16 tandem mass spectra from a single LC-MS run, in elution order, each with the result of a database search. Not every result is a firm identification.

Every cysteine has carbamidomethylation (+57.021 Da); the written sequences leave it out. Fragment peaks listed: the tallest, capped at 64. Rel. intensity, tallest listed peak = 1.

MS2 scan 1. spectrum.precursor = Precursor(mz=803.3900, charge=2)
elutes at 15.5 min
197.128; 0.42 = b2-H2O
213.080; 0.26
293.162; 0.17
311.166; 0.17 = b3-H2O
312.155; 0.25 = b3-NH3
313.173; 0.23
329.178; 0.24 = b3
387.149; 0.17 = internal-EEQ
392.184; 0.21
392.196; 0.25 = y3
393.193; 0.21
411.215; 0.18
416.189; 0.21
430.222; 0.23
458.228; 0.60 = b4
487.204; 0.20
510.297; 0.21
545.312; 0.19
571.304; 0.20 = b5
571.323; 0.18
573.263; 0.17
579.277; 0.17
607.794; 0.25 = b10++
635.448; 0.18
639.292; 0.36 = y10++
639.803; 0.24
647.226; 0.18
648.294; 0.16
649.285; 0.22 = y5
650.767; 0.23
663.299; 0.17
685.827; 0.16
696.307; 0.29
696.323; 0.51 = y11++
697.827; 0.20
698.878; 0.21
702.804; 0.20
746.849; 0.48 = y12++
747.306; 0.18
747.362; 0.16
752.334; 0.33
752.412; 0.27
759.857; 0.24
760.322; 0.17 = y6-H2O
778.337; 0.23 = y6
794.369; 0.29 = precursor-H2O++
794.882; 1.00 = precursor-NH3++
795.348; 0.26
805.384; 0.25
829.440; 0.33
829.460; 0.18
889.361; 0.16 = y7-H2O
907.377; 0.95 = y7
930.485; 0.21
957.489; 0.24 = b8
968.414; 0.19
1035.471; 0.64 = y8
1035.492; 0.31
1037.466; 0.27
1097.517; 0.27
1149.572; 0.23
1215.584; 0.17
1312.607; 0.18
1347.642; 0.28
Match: LTNELKEEQEMNK
Estimated confidence: very high, 99%
Modified residues: none
Elemental formula: C66H112N18O26S
Share of listed intensity explained: 46%
Species: Homo sapiens
Neutral mass: 1604.765 Da

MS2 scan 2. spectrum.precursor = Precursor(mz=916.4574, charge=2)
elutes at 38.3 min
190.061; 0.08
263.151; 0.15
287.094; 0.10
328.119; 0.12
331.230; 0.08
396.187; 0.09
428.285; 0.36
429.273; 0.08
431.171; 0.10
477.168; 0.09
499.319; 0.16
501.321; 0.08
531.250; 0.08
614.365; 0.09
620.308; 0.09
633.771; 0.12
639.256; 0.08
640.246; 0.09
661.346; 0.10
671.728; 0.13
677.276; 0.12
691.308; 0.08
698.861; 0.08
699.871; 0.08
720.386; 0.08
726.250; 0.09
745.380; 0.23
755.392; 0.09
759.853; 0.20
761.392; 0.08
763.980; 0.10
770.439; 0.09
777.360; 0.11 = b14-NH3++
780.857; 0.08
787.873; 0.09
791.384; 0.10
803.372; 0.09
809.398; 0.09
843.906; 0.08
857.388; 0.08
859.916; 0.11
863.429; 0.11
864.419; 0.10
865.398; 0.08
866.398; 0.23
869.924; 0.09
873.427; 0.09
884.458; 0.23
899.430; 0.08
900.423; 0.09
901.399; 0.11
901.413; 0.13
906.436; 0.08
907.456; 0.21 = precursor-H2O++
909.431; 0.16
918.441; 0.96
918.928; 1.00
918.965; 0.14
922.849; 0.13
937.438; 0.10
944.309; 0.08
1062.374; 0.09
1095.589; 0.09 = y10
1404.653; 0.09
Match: YWSSNVHEVQGAVLSR
Estimated confidence: low, 60%
Runners-up: RTRVEGGQLGGEEWTR as its M+1 isotope - very low, 10%
Different peptides fit this precursor.
Neutral mass: 1830.900 Da

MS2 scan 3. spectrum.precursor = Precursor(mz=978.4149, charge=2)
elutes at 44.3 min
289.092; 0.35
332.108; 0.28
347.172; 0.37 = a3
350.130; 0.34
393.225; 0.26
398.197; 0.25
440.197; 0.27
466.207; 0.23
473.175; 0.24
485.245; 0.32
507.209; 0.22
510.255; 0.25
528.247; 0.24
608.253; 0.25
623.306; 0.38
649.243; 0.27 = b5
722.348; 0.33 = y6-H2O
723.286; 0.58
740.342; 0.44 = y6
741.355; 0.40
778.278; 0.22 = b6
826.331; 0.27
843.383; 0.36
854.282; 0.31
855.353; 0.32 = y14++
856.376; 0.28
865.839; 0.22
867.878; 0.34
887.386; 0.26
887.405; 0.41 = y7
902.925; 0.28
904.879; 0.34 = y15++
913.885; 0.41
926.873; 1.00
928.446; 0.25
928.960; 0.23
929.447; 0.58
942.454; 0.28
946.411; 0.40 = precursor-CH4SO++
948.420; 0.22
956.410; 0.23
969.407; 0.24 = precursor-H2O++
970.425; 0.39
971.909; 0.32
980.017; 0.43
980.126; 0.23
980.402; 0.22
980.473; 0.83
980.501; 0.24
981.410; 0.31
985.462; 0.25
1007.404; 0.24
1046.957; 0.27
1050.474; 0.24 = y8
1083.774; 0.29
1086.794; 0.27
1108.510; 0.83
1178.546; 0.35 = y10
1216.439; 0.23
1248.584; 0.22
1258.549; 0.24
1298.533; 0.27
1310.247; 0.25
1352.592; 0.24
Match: M[Oxidation]VQCNEGAYFSDDIYK
Estimated confidence: high, 90%
Modified residues: oxidation on M1
Elemental formula: C84H122N20O30S2
Share of listed intensity explained: 19%
Species: Homo sapiens
Neutral mass: 1954.815 Da

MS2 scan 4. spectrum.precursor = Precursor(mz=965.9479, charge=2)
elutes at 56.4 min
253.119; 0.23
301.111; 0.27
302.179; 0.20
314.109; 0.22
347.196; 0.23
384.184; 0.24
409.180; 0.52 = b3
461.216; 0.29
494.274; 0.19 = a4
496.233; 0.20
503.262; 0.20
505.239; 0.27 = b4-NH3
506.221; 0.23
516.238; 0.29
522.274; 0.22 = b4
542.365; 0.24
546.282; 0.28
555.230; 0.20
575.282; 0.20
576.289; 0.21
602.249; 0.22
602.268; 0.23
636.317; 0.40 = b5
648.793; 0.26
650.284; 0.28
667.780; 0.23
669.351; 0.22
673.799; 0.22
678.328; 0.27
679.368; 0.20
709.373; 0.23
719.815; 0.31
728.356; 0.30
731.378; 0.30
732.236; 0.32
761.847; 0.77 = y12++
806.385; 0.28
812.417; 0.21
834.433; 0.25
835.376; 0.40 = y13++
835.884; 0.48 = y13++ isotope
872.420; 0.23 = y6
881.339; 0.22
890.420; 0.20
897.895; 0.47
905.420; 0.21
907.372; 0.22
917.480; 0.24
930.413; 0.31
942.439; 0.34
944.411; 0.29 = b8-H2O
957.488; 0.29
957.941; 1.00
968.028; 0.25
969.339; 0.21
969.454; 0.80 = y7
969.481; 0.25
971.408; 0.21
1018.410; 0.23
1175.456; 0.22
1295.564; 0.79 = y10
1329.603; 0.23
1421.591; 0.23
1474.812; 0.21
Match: FNFLNPNDPYHAYYR
Estimated confidence: high, 90%
Modified residues: none
Elemental formula: C92H119N23O24
Share of listed intensity explained: 28%
Species: Homo sapiens
Neutral mass: 1929.881 Da

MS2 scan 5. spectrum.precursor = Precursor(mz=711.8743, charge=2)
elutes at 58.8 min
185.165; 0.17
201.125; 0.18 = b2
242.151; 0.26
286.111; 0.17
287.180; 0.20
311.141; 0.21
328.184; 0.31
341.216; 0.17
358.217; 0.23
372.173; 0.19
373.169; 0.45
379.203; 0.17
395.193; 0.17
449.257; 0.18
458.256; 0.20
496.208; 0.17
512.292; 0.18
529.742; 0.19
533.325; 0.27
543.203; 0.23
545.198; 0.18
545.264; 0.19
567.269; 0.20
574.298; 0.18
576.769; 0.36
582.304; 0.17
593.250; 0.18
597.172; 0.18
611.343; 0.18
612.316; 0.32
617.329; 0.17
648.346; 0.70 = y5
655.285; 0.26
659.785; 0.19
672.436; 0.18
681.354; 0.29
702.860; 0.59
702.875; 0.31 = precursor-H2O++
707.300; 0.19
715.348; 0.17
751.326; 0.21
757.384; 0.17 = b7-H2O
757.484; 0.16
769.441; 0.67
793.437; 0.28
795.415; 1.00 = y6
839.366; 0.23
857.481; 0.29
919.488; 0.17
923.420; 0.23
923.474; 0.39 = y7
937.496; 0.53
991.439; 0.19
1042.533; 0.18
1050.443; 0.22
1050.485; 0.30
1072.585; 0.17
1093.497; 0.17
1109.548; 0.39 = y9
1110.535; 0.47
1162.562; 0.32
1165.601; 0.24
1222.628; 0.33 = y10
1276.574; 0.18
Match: TVIADQFTVCLR
Estimated confidence: high, 90%
Modified residues: only the fixed ones
Elemental formula: C62H103N17O19S
Share of listed intensity explained: 20%
Species: Homo sapiens
Neutral mass: 1421.734 Da

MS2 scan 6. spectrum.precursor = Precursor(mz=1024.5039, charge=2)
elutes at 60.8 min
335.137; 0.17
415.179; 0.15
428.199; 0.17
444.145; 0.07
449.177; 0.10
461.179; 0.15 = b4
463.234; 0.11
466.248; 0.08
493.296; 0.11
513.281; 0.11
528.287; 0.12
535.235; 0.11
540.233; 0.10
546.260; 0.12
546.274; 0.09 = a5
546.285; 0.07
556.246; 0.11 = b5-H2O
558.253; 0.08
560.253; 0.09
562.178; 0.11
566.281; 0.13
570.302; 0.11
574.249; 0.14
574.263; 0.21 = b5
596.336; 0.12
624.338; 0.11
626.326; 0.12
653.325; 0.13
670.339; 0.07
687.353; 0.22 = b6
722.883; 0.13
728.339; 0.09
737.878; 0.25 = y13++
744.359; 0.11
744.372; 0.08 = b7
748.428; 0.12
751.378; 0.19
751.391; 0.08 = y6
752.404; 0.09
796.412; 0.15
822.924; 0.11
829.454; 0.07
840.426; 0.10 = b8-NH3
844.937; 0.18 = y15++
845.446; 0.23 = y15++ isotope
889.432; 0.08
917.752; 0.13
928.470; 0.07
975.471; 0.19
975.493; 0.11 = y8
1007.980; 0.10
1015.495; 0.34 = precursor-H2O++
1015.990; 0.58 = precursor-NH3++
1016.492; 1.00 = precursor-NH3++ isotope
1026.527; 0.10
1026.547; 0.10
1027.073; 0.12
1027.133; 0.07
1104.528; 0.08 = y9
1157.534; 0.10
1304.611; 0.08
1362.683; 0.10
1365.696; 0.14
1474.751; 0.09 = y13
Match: QACTLLGISESHQMGIFR
Estimated confidence: high, 90%
Modified residues: only the fixed ones
Elemental formula: C87H142N26O27S2
Share of listed intensity explained: 43%
Species: Homo sapiens
Neutral mass: 2046.993 Da

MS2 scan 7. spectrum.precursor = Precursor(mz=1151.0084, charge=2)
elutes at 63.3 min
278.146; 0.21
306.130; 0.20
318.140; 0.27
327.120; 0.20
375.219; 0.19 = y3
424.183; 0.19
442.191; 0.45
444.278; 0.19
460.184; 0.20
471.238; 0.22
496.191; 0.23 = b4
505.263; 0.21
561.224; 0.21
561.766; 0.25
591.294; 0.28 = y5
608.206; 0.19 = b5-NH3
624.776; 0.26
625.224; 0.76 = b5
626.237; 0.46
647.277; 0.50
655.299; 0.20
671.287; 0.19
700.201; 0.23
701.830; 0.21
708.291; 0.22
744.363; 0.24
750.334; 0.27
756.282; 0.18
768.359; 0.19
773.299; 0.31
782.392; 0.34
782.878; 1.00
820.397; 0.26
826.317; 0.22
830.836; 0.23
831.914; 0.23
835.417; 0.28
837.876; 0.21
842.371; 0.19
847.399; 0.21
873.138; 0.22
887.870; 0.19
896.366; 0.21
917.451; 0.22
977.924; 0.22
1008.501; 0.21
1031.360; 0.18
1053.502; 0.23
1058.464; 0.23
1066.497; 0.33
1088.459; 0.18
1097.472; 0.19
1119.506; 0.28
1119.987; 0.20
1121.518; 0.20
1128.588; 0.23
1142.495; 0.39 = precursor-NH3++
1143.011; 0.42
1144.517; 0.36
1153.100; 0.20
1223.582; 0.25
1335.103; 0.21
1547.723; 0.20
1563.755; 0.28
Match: M[Oxidation]GQYEFPNPEWSEVSEEVK
Estimated confidence: low, 60%
Neutral mass: 2300.002 Da

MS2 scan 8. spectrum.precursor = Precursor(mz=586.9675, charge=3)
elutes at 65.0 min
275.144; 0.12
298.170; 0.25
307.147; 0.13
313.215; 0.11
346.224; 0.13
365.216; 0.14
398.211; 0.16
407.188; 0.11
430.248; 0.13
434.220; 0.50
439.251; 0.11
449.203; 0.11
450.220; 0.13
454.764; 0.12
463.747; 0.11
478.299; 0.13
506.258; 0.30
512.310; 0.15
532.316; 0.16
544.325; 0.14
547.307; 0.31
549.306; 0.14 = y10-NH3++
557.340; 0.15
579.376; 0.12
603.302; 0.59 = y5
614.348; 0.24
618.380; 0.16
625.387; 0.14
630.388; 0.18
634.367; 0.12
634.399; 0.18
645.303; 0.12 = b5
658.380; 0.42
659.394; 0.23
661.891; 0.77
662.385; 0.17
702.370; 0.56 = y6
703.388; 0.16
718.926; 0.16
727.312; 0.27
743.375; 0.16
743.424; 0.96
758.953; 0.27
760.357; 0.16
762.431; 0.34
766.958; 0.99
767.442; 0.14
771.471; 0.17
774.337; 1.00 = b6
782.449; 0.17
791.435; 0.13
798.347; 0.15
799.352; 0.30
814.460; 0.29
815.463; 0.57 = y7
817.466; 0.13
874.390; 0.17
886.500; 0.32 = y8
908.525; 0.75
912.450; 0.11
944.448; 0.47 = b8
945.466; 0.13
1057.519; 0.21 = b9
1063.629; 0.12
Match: RDFPEEVAIVEELGR
Estimated confidence: high, 90%
Modified residues: none
Elemental formula: C77H123N21O26
Share of listed intensity explained: 24%
Species: Homo sapiens
Neutral mass: 1757.881 Da
Likely co-fragmented peptide: IHFPLATYAPVISAEK, charge 3, m/z 586.32; its peaks: y4 434.22, y5 547.31, y7 743.42, y8 814.46

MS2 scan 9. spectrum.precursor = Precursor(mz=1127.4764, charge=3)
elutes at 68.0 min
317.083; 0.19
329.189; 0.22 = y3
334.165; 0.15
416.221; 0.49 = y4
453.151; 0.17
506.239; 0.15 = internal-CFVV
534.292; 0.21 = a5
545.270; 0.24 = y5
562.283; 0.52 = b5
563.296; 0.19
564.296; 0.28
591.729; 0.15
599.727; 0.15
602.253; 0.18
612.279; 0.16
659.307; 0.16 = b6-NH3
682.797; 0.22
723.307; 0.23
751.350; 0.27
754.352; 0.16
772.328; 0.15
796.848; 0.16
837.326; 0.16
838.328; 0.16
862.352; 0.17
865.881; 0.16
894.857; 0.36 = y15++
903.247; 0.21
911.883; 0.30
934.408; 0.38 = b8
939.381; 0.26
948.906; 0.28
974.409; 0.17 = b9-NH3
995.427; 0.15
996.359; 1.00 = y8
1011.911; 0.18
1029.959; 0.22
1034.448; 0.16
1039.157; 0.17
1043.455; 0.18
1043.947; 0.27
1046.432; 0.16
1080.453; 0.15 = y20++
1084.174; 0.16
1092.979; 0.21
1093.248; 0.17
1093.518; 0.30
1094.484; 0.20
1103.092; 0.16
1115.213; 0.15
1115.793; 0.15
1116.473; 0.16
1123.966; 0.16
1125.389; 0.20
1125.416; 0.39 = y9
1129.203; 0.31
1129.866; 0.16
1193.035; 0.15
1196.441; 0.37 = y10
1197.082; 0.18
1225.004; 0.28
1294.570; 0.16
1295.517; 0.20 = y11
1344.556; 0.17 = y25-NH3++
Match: SFVEVNEEGTEAAAASSCFVVAECCMESGPR
Estimated confidence: high, 90%
Modified residues: only the fixed ones
Elemental formula: C138H214N38O53S4
Share of listed intensity explained: 36%
Species: Homo sapiens
Neutral mass: 3379.407 Da

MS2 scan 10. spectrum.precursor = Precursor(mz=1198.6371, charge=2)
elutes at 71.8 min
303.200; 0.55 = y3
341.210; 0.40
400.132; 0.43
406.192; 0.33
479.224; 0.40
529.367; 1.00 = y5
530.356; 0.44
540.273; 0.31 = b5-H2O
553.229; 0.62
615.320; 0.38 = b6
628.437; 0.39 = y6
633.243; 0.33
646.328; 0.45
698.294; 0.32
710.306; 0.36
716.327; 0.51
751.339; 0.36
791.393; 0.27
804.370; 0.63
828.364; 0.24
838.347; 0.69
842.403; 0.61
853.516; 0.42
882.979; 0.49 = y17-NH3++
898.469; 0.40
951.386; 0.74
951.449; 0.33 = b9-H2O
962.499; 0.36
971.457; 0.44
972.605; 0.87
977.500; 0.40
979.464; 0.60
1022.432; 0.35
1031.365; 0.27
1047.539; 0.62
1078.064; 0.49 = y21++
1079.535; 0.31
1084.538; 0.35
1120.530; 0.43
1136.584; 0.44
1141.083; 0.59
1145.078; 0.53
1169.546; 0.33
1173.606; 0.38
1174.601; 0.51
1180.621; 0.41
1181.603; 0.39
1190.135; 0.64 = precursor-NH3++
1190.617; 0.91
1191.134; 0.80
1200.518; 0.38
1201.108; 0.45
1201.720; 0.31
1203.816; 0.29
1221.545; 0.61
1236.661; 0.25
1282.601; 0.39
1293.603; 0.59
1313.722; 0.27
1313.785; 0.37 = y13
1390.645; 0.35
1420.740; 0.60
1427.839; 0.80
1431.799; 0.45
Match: QLQSTGPEQNPGTSELTVLLVGK
Estimated confidence: high, 90%
Modified residues: none
Elemental formula: C103H174N28O37
Share of listed intensity explained: 17%
Species: Homo sapiens
Neutral mass: 2395.260 Da

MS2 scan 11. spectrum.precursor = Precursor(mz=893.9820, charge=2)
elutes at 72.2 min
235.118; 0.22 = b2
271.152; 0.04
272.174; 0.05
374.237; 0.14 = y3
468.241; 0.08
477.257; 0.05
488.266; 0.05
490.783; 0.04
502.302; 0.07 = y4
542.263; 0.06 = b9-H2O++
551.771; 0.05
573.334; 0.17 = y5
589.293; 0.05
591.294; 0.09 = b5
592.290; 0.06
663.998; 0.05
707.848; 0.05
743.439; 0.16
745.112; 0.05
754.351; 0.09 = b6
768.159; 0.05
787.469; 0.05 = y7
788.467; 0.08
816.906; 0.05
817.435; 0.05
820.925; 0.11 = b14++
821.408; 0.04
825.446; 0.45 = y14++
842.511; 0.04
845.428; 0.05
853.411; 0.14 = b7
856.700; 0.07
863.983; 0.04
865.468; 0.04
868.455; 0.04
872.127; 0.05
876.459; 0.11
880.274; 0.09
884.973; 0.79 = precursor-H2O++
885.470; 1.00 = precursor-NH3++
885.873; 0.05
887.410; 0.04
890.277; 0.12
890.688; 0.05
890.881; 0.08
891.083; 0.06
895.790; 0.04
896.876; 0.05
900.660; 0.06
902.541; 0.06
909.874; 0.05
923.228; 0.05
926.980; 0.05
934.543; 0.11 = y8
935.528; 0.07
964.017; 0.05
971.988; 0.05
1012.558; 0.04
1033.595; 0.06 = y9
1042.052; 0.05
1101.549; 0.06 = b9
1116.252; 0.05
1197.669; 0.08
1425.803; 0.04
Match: HPQLDYVFTLAQNLK
Estimated confidence: very high, 99%
Modified residues: none
Elemental formula: C83H127N21O23
Share of listed intensity explained: 56%
Species: Homo sapiens
Neutral mass: 1785.949 Da

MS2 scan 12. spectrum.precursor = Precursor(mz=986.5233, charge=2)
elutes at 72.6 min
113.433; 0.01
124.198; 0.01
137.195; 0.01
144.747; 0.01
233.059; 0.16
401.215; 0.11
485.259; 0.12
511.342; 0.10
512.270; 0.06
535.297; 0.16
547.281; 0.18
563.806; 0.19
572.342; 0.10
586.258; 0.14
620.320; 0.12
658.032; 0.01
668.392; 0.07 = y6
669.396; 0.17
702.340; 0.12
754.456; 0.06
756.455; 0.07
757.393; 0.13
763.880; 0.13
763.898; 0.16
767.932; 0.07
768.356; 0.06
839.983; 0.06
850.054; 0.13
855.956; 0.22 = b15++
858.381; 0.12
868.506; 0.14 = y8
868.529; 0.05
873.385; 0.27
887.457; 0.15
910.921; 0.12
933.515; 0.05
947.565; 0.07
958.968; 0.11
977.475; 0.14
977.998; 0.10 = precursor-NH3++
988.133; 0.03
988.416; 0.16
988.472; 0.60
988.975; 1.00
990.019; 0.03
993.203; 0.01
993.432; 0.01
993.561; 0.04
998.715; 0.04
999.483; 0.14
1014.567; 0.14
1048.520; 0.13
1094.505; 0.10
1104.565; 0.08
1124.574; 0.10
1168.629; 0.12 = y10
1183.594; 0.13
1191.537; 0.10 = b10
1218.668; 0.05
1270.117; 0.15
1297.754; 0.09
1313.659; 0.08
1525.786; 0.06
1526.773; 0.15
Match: FSLVPMEHYSLPPVIDK
Estimated confidence: high, 90%
Modified residues: none
Elemental formula: C93H142N20O25S
Share of listed intensity explained: 10%
Species: Homo sapiens
Neutral mass: 1971.032 Da

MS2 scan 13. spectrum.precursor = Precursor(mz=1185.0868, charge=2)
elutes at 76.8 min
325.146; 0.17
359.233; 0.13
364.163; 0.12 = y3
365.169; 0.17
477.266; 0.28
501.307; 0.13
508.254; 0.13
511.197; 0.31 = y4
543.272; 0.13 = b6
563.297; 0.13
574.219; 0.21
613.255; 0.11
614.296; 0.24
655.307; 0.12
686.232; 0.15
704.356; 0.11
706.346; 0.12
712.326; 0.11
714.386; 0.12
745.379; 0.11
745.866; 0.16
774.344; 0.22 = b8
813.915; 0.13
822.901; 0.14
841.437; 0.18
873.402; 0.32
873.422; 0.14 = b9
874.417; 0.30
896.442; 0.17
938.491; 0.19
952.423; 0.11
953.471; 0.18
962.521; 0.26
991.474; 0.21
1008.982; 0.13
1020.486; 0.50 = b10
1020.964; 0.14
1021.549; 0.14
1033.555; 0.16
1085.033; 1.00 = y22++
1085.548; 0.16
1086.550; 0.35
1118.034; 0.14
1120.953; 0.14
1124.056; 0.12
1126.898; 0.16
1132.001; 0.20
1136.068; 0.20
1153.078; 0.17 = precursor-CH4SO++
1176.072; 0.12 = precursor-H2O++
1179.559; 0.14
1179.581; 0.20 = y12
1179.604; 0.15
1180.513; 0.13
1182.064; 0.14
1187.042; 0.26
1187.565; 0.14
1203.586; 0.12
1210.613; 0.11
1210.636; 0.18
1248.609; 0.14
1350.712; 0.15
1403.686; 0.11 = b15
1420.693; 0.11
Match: VTPGSTCAVFGLGGVGLSVVM[Oxidation]GCK
Estimated confidence: high, 90%
Modified residues: oxidation on M21
Elemental formula: C101H169N27O32S3
Share of listed intensity explained: 26%
Neutral mass: 2368.159 Da

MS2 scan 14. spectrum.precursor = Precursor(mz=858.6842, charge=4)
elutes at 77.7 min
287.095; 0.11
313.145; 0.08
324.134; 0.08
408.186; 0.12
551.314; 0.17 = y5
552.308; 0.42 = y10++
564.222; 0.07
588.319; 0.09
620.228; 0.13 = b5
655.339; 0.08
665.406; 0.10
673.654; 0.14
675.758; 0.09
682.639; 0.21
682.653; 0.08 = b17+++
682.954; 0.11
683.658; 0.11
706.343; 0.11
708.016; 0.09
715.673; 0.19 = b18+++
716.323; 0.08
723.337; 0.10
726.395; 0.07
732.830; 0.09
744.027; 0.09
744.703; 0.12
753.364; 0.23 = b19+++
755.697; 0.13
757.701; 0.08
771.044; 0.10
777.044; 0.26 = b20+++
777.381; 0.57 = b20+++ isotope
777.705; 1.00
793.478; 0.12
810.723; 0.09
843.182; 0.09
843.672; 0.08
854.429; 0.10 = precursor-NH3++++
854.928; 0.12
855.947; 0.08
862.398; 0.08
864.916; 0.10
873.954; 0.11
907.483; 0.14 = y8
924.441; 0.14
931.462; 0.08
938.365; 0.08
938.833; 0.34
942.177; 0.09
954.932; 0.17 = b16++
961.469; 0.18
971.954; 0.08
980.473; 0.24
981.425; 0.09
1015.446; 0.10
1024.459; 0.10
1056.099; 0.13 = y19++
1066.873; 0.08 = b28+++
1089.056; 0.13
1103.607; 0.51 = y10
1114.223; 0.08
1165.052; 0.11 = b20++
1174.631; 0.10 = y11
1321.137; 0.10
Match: MGFHM[Oxidation]PPFCSISHLHLHVLAPVDQLGFLSK
Estimated confidence: moderate, 75%
Runners-up: M[Oxidation]GFHMPPFCSISHLHLHVLAPVDQLGFLSK - very low, 15%
These differ only in where the modification sits.
Species: Homo sapiens
Neutral mass: 3430.708 Da

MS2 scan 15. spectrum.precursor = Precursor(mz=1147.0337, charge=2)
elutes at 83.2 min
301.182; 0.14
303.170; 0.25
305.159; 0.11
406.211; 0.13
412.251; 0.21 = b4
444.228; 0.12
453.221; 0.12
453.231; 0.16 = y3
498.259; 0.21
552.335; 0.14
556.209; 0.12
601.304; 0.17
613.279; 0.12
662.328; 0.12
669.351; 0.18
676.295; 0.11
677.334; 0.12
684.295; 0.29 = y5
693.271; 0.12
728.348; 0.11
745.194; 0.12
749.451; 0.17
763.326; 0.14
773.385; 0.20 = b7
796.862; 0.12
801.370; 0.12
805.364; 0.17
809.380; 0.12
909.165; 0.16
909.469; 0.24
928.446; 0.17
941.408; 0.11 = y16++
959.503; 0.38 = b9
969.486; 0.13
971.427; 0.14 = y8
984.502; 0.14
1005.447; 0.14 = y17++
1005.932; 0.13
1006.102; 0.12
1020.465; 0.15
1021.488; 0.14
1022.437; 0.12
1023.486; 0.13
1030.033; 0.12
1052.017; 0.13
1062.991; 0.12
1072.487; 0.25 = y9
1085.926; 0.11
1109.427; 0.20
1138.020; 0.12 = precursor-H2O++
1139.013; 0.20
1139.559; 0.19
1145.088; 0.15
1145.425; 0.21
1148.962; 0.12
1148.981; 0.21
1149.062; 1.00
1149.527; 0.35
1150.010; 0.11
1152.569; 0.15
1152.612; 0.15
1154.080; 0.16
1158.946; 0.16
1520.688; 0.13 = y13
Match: VAIQTMEVSDFTSTVACFMR
Estimated confidence: high, 90%
Modified residues: only the fixed ones
Elemental formula: C98H157N25O32S3
Share of listed intensity explained: 19%
Species: Homo sapiens
Neutral mass: 2292.053 Da

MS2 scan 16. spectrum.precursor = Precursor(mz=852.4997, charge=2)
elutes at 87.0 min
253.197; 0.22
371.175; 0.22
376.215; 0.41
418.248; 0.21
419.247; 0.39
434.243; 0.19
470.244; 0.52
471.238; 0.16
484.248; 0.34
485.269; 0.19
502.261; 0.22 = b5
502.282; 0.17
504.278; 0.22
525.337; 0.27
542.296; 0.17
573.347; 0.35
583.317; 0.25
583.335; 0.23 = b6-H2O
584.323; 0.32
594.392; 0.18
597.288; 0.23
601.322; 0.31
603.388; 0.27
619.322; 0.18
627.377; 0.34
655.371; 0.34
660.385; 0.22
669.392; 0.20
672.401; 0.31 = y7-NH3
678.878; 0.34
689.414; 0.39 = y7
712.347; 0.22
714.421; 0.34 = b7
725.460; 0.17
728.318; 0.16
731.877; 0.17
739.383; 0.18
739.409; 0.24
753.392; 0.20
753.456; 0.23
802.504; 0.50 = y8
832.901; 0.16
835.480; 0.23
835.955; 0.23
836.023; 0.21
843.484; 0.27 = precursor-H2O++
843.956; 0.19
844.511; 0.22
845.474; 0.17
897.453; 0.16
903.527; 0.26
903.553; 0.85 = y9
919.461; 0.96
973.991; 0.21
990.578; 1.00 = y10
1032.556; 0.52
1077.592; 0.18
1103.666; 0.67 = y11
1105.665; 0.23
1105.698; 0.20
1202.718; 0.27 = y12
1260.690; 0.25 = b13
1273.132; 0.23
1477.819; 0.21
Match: LGMLSVLSTLSGTIAIK
Estimated confidence: high, 90%
Modified residues: none
Elemental formula: C76H138N18O23S
Share of listed intensity explained: 28%
Species: Homo sapiens
Neutral mass: 1702.985 Da
Likely co-fragmented peptide: ILLANFLAQTEALMR, charge 2, m/z 852.48; its peaks: b5 525.34, y5 619.32, y8 919.46, y9 1032.56

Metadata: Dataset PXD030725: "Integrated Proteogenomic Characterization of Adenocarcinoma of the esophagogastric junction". Sample species: Homo sapiens. Recorded for this sample: material: esophagogastric junction tissue. Digestion enzyme: trypsin. The spectra were recorded on autoflex.